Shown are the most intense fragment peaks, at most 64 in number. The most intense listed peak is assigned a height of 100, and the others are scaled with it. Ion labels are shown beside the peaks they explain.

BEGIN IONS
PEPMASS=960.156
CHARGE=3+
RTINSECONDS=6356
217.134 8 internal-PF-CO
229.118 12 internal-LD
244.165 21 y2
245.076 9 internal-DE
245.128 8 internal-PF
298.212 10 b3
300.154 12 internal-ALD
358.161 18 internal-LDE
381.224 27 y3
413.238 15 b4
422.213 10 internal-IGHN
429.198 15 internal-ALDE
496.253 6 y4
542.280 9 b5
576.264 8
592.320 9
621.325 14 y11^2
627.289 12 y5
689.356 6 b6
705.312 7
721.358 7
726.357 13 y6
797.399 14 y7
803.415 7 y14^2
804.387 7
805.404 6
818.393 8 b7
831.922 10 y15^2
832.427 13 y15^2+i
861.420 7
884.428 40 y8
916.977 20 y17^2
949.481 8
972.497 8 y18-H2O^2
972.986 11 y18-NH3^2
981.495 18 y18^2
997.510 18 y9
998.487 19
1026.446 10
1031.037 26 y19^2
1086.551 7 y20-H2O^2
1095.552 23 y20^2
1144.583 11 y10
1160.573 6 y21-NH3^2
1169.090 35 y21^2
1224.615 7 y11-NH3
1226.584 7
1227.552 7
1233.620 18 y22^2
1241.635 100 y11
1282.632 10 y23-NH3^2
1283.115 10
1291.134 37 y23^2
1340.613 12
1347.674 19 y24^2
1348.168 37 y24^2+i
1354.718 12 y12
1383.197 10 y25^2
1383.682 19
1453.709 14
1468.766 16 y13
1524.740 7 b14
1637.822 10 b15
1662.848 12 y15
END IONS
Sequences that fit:
1. LALDEFEVEGIGHNLPFLSAVMDHPK (0.99)
Modifications: none
Calculated mass: 2877.4371 Da
Intensity explained: 84%
Backbone bonds with an ion: 23 of 25
From protein: propionyl-CoA carboxylase (Pden_3684, A1B8A7)
Protein positions: 430-455
Protein's organism: Paracoccus denitrificans

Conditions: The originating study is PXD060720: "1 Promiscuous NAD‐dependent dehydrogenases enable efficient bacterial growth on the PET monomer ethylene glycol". Organism(s): Paracoccus denitrificans SD1. Recorded for this sample: material: cells. The peptides come from proteins digested with trypsin. Measured on Orbitrap Exploris 480 (HCD).